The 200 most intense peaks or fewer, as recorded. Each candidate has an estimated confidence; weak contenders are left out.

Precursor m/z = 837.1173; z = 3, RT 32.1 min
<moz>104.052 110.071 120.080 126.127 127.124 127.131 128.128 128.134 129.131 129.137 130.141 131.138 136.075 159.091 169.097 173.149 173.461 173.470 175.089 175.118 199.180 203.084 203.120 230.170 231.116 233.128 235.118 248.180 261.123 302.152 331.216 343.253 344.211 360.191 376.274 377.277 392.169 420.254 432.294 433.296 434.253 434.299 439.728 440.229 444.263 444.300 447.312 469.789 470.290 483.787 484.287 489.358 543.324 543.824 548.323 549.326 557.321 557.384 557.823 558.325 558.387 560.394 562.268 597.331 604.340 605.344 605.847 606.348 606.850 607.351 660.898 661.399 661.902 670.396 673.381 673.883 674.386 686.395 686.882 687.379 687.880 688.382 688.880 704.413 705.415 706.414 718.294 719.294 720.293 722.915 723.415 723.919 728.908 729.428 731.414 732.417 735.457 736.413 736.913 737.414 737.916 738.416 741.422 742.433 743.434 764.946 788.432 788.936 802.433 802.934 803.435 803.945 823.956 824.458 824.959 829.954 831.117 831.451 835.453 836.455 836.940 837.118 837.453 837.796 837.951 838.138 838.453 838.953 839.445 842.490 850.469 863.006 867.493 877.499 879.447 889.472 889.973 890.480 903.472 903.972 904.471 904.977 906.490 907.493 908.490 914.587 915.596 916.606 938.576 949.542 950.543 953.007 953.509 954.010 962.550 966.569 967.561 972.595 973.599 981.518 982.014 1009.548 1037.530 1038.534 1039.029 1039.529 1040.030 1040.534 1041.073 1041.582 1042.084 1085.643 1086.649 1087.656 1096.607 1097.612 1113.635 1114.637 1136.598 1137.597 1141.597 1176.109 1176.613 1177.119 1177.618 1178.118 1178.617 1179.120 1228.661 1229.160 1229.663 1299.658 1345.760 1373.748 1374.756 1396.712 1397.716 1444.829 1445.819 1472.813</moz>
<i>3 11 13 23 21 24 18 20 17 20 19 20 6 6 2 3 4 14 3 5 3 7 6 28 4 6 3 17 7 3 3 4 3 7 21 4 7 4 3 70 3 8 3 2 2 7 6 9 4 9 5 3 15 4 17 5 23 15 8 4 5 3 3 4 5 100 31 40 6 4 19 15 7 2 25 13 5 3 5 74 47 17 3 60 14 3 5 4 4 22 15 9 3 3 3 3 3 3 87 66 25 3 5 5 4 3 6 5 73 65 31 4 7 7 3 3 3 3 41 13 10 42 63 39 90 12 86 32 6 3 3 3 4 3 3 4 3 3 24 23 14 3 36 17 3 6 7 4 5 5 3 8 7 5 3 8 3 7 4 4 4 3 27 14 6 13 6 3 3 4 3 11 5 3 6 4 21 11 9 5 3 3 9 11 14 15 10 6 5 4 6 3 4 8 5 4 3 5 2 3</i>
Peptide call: [+229.1629]-NNRPGVVFPYVMAMVGDGK[+229.1629] (near certain, 99%)
Mods: a TMT 6/10/11-plex tag on the N-terminus and a TMT 6/10/11-plex tag on K19 | Precursor mass error: -3.4 ppm | Intensity explained: 66% | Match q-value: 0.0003 | From protein: L-type lectin-like domain-containing protein (CTHT_0023750, G0S517) | Protein positions: 140-158 | Species: Chaetomium thermophilum
Peak identities: y4 605.344 | b11++ 736.913 | b10++ 687.379 | b12++ 802.433 | y2 433.296 | b11++ isotope 737.414 | b12++ isotope 802.934 | precursor+++ isotope 837.453 | y5 704.413 | b10++ isotope 687.880 | precursor+++ 837.118 | y6 835.453 | y4 isotope 606.348 | y7 906.490 | b12++ 2nd isotope 803.435 | cleaved tag 230.170 | y8 1037.530 | b11++ 2nd isotope 737.916 | tag reporter 127.131 | b14++ 903.472 | b14++ isotope 903.972 | tag reporter 126.127 | b8++ 557.321 | b8 1113.635 | y1 376.274 | tag reporter 127.124 | tag reporter 131.138 | tag reporter 129.137 | tag reporter 128.134 | tag reporter 130.141 | tag reporter 128.128 | tag reporter 129.131 | b10++ 2nd isotope 688.382 | y3 548.323 | y7 isotope 907.493 | y8 isotope 1038.534 | y5 isotope 705.415 | b14++ 2nd isotope 904.471 | y6 isotope 836.455 | y8 2nd isotope 1039.529 | imm. F 120.080 | b8 isotope 1114.637 | a8 1085.643 | y9 1136.598 | b7++ 483.787 | y2 isotope 434.299 | b8++ isotope 557.823 | b7 966.569 | b15++ 953.007 | b10 1373.748 | b15++ isotope 953.509 | int PYV 360.191 | int MA 203.084 | int PY 261.123 | imm. Y 136.075 | b8-NH3 1096.607 | int PY-CO 233.128 | int VM-CO 203.120 | b10 isotope 1374.756 | a8 isotope 1086.649 | b7-NH3 949.542 | b7++ isotope 484.287 | b15++ 2nd isotope 954.010 | y3 isotope 549.326 | a7 938.576 | a11 1444.829 | y9 isotope 1137.597 | b8++ 2nd isotope 558.325 | y11 1396.712 | y1 isotope 377.277 | b16++ isotope 982.014 | a10 1345.760 | int VM 231.116 | b3-NH3 597.331 | b6 867.493 | y4 2nd isotope 607.351 | b16++ 981.518 | b8-NH3 isotope 1097.612 | int MA-CO 175.089 | b6-NH3 850.469 | imm. M 104.052 | b11 1472.813 | b6++ 434.253 | y11 isotope 1397.716 | a8 2nd isotope 1087.656 | b11++ 3rd isotope 738.416 | y10 1299.658 | y8 3rd isotope 1040.534 | b14++ 3rd isotope 904.977 | y7 2nd isotope 908.490 | precursor-H2O+++ 831.117 | precursor-H2O+++ isotope 831.451 | int PYVMA 562.268 | y5 2nd isotope 706.414 | b10++ 3rd isotope 688.880 | int VMA 302.152 | b7-NH3 isotope 950.543 | b1 344.211

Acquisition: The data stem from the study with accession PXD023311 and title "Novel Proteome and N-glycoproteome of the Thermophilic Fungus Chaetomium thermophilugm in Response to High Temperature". The sample is from Thermochaetoides thermophila. Recorded for this sample: strain: CGMCC 3.17990; material: mycelium; medium: CCM medium; time: 3 days growth; temperature: 30, 50 and 55 °C mixed in one TMT set; fraction: 12. Proteolysis was carried out with trypsin. For these measurements the instrument was Q Exactive Plus and fragmentation was done by HCD.